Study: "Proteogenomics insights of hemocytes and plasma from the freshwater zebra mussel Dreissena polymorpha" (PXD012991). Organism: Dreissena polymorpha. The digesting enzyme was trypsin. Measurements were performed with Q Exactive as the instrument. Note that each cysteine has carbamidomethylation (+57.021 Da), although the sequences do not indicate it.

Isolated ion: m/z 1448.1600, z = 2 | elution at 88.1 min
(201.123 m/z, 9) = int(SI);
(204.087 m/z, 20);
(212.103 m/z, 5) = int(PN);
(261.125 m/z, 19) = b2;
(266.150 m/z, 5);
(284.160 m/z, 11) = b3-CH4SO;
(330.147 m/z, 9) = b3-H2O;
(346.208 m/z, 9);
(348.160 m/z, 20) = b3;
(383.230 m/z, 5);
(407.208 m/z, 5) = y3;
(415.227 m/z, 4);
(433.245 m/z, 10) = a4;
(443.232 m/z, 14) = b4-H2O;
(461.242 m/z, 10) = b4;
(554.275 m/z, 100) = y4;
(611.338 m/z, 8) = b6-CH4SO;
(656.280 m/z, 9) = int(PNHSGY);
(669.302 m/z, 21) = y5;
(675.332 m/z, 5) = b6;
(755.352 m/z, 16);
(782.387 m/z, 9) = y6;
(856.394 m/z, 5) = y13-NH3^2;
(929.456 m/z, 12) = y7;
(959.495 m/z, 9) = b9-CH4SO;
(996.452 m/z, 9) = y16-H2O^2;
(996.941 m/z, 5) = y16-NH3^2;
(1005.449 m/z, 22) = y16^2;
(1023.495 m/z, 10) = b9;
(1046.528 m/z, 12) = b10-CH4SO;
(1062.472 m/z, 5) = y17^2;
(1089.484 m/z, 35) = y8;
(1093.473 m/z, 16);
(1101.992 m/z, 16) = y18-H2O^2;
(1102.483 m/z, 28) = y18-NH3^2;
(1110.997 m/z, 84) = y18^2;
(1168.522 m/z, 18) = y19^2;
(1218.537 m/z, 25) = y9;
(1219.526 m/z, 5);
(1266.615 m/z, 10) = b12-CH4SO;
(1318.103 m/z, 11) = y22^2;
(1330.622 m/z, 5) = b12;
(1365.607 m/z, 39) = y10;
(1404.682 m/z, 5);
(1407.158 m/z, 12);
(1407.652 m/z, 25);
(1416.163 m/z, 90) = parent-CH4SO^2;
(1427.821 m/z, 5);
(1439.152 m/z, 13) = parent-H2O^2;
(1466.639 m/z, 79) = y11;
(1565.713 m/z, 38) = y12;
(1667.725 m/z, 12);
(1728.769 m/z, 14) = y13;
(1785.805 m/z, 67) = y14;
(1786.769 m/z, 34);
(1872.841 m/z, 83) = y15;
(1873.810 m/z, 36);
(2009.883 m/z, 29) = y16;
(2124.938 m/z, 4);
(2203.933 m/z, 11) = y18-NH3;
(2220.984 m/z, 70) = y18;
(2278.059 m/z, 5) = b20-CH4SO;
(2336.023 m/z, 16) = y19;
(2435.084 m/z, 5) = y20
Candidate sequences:
1. IM(ox)SIVDPNHSGYVTFECFLDFMTR, firm, 99%
PTMs: oxidation on M2
Elemental formula: C129H191N31O39S3
Calculated mass: 2894.3078 Da
Mass error: -0.8 ppm
Protein's organism: Dreissena polymorpha
Neutral mass: 2894.305 Da